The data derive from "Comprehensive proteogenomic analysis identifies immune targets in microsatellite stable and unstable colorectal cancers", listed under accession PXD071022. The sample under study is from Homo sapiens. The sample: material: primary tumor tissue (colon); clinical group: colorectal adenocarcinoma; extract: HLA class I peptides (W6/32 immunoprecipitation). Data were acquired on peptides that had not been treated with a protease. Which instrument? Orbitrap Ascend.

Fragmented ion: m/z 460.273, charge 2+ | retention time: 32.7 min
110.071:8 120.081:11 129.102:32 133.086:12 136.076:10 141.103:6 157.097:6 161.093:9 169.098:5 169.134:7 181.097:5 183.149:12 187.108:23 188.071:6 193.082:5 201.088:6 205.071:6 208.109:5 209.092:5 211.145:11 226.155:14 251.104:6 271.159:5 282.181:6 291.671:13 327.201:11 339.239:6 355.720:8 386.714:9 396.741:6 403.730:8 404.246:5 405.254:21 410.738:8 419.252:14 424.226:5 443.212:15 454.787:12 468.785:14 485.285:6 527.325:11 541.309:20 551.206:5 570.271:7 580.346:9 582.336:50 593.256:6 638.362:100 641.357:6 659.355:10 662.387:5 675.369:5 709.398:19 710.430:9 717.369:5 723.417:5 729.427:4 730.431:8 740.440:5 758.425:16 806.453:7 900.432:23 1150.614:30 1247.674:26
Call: LPAPPPRTA (99%)
Modifications: none; Molecular formula: C42H70N12O11; Backbone bonds with an ion: 4 of 8; Protein match: Elongin BC and Polycomb repressive complex 2-associated protein (EPOP, A6NHQ4); Residues: 290-298; Species: Homo sapiens; Order not fixed by the main ion series: P5-A9
Assignments:
a2 183.149
b2 211.145
y5^2+ 271.159
b3 282.181
y8^2+ 403.730
y5 541.309
y6 638.362
y7 709.398
y8 806.453